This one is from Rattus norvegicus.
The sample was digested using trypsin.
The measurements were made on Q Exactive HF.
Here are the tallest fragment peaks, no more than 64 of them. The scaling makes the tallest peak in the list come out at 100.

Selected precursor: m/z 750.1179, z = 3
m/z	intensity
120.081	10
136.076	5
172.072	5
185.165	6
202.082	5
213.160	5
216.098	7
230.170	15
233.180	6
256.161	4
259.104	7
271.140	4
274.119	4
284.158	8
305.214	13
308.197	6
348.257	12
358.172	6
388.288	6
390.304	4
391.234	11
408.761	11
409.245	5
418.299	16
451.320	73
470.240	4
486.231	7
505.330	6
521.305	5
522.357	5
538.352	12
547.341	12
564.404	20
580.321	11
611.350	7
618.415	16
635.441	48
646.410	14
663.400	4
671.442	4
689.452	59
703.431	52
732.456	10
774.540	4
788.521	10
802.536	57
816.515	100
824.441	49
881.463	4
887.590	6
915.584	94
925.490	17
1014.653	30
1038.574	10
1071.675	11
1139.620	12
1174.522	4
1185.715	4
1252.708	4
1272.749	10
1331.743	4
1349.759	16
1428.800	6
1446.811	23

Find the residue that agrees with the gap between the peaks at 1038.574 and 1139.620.
The two peaks differ by 101.046; this matches threonine (T), residue mass 101.048.

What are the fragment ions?
580.321 (y(6)) | 824.441 (y(8)) | 925.490 (y(9)) | 1038.574 (y(10)) | 1139.620 (y(11)) | 1252.708 (y(12)) | 1349.759 (y(13)) | 1446.811 (y(14)) | 418.299 (b(1)) | 505.330 (b(2)) | 618.415 (b(3)) | 689.452 (b(4)) | 802.536 (b(5)) | 1331.743 (y(13)-18) | 1428.800 (y(14)-18) | 671.442 (b(4)-18) | 390.304 (a(1)) | 774.540 (a(5)) | 308.197 (internal-LPP) | 409.245 (internal-PPLT) | 120.081 (F immonium) | 305.214 (cleaved tag)

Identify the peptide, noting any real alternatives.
{"(+304.21)-LSLALPPLTLTPFPGPGPR": "99%"}

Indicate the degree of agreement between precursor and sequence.
The calculated m/z equals 750.1178; accordingly, the error equals +0.1 ppm.

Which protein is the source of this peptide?
non-specific serine/threonine protein kinase (Lmtk3, F1LSB5), residues 1228 to 1246; number of other genes with the same peptide: 1.

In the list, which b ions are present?
b1, b2, b3, b4 and b5.

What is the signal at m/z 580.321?
m/z 580.321 is identified as y(6), representing the last 6 residues (PGPGPR), charge 1+.